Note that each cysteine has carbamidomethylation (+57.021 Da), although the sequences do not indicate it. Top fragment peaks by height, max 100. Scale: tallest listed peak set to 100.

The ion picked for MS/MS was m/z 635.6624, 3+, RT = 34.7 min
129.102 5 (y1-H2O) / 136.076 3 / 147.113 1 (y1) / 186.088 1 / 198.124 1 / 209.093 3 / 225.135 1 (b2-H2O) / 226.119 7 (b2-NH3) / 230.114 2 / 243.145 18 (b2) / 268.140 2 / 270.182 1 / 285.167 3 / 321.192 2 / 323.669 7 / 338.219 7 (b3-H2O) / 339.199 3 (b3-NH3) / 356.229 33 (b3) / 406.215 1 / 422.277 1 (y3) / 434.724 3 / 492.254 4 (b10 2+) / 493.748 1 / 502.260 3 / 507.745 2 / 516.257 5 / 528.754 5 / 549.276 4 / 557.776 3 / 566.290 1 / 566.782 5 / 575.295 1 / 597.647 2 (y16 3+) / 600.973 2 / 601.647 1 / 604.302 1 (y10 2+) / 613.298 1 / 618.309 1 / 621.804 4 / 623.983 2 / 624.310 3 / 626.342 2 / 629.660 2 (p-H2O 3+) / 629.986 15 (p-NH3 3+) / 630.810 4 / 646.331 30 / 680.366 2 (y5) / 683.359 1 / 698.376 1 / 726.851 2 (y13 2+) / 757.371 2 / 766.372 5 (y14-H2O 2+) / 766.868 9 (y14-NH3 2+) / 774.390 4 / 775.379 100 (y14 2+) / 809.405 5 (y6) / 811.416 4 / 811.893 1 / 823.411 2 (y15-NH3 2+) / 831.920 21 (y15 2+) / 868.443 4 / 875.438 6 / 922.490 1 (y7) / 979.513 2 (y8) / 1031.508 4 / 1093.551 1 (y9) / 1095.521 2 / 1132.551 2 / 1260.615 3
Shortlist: {"NKIPGTSNNGLEEEFKK": "near certain, 99%"}
Mass error: +0.7 ppm; Protein's organism: Homo sapiens; Precursor neutral mass: 1903.965 Da; Order not shown by the fragments: G5-S7, F15-K16

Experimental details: In terms of species, the sample is from Homo sapiens. Spectra were acquired by HCD fragmentation.